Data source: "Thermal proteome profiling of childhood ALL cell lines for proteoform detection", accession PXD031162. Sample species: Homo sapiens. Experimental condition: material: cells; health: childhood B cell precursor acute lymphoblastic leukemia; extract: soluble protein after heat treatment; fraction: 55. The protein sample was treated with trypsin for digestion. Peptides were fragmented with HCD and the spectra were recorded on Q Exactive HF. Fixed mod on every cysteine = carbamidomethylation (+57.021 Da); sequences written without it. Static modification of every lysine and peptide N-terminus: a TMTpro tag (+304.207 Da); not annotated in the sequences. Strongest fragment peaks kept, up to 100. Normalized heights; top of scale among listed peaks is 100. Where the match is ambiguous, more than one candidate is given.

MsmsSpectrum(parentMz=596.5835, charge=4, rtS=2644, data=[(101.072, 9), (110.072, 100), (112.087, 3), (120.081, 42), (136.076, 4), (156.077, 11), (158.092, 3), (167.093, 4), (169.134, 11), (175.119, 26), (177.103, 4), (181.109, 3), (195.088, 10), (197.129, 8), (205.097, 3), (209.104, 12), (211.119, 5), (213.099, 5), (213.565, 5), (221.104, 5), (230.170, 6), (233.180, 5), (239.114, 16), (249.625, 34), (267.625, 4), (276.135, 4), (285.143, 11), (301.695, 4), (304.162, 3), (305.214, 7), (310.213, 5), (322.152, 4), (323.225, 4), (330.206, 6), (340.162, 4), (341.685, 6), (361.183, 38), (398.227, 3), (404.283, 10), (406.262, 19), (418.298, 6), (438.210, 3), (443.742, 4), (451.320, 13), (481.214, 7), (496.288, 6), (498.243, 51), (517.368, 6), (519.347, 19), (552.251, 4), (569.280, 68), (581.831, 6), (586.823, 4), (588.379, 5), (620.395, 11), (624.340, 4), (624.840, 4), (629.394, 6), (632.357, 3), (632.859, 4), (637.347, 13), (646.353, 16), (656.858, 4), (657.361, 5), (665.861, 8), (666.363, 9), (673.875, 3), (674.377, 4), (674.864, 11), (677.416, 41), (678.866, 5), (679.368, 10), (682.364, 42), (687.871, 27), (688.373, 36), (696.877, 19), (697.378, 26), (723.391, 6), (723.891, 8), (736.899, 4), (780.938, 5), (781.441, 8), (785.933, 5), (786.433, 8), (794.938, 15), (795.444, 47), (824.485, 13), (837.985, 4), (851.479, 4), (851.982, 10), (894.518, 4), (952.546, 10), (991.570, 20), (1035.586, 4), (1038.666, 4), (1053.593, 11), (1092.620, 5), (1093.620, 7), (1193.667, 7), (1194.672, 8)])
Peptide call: TITGFQTHTTPVLLAHGER [0.99]
Modified residues: only the fixed ones; Precursor error: +2.9 ppm; Matched intensity: 82%; Cleavages seen: 18 of 18; Protein match: 26S proteasome non-ATPase regulatory subunit 2 (PSMD2, Q13200); Position in protein: 861-879; Order not shown by the fragments: none
Annotation: 101.072 (Q immonium); 110.072 (H immonium); 112.087 (R-NH3 immonium); 120.081 (F immonium); 158.092 (y1-NH3); 167.093 (internal-HG-CO); 169.134 (internal-PV-CO); 175.119 (y1); 177.103 (internal-GF-CO); 181.109 (internal-AH-CO); 195.088 (internal-HG); 197.129 (internal-PV); 205.097 (internal-GF); 209.104 (internal-AH); 211.119 (internal-TH-CO); 221.104 (internal-TH-H2O); 239.114 (internal-TH); 249.625 (y4++); 276.135 (y5-H2O++); 285.143 (y5++); 304.162 (y2); 305.214 (tag ion); 310.213 (internal-PVL); 322.152 (internal-THT-H2O); 340.162 (internal-THT); 341.685 (y6++); 361.183 (y3); 398.227 (y7++); 406.262 (b1); 481.214 (y4-NH3); 496.288 (y9++); 498.243 (y4); 519.347 (b2); 552.251 (y5-NH3); 569.280 (y5); 586.823 (b8-H2O++); 620.395 (b3); 637.347 (b9-H2O++); 646.353 (b9++); 656.858 (y12-H2O++); 657.361 (y12-H2O++ isotope); 665.861 (y12++); 666.363 (y12++ isotope); 677.416 (b4); 682.364 (y6); 687.871 (b10-H2O++); 688.373 (b10-H2O++ isotope); 696.877 (b10++); 697.378 (b10++ isotope); 785.933 (b12-H2O++); 786.433 (b12-H2O++ isotope); 794.938 (b12++); 795.444 (y7); 824.485 (b5); 851.479 (b13++); 894.518 (y8); 952.546 (b6); 991.570 (y9); 1035.586 (b7-H2O); 1053.593 (b7); 1092.620 (y10); 1093.620 (y10 isotope); 1193.667 (y11); 1194.672 (y11 isotope)